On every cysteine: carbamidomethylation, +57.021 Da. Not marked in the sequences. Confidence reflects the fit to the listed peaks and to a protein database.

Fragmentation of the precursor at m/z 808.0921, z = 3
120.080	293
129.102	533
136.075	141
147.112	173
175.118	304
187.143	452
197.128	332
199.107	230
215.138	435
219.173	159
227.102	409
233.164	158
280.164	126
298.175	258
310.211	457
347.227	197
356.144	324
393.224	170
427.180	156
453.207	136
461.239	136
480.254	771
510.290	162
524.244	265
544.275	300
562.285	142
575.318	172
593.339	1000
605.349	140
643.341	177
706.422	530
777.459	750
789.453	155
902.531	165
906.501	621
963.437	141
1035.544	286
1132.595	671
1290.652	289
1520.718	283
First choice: LTLFGEKLN(deam)GTDPEEAILSAFR - 0.99
Elemental formula: C109H172N26O36 | Calculated monoisotopic mass: 2421.2428 Da | Precursor mass error: +4.8 ppm | Matched intensity: 74% | Bond coverage: 12 of 21 | Protein: Myosin regulatory light chain 2, atrial isoform (MYL7, Q01449) | Precursor neutral mass: 2421.254 Da
Identified fragments: 120.080 [immonium F], 175.118 [y1], 187.143 [a2], 197.128 [b2-H2O], 199.107 [int PE-CO], 215.138 [b2], 227.102 [int PE], 310.211 [b3-H2O], 356.144 [int PEE], 393.224 [y3], 427.180 [int PEEA], 480.254 [y4], 593.339 [y5], 643.341 [b6-H2O], 706.422 [y6], 777.459 [y7], 789.453 [b7], 902.531 [b8], 906.501 [y8], 1035.544 [y9], 1132.595 [y10], 1290.652 [b12], 1520.718 [y14]

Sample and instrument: The specimen is from Homo sapiens. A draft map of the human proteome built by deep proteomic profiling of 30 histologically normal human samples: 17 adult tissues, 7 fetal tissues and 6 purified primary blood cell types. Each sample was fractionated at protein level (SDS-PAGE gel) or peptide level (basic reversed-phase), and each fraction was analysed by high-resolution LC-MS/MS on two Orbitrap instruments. Sample details: clinical group: histologically normal; time: fetal; material: heart; extract: basic reversed-phase peptide fractionation; method: basic reversed-phase fractionation, LTQ Orbitrap Elite; fraction: 21. Fragmentation technique: HCD.